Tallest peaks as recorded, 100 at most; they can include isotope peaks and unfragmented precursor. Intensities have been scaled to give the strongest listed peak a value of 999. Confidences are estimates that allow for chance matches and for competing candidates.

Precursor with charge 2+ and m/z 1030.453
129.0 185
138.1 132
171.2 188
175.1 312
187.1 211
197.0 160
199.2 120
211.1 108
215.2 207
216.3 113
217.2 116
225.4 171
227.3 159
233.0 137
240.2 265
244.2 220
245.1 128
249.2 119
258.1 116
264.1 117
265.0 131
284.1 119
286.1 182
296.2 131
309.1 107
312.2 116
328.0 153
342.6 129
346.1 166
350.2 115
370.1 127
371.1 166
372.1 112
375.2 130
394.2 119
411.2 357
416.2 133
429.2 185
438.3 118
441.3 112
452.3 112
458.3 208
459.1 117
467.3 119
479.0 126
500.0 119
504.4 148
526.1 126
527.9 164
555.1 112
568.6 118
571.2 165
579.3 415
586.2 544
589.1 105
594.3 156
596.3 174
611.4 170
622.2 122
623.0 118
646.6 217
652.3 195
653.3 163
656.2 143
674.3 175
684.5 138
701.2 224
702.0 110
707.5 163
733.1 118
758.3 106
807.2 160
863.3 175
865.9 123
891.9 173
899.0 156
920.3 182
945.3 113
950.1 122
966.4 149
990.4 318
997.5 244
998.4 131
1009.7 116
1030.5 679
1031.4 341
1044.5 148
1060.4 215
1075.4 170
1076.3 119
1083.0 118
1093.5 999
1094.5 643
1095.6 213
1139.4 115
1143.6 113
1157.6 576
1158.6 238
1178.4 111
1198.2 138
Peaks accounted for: 175.1 (y1 +R) | 458.3 (y4 +PGE) | 586.2 (y5 +Q) | 701.2 (y6 +D) | 1060.4 (y9 +PM[Oxidation]D) | 1157.6 (y10 +P) | 579.3 (y10++) | 429.2 (b4) | 296.2 (b3-H2O) | 411.2 (b4-H2O) | 215.2 (a2) | 286.1 (a3 or y2-H2O) | 702.0 (y6 13C) | 1158.6 (y10 13C)
Proposed sequence: ELADVLM[Oxidation]DPPM[Oxidation]DDQPGER
P(correct): 99%
Modified residues: oxidation on M7 and oxidation on M11
Elemental formula: C84H134N22O34S2
Calculated mass: 2058.8874 Da
Matched intensity: 21%
Bonds covered: 7 of 17
Source protein: Rab GTPase-activating protein 1 (Rabgap1, A2AWA9)
Organism: Mus musculus
Measured neutral mass: 2058.891 Da
Order not fixed by the main ion series: E1-D4, V5-D8, P10-D12, P15-E17

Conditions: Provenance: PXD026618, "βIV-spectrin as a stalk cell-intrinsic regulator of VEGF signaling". The sample is from Mus musculus. Conditions of this sample: material: endothelial cells. These spectra were measured on Orbitrap Fusion Lumos. Fragments were measured at unit resolution, so match them within 0.5 m/z.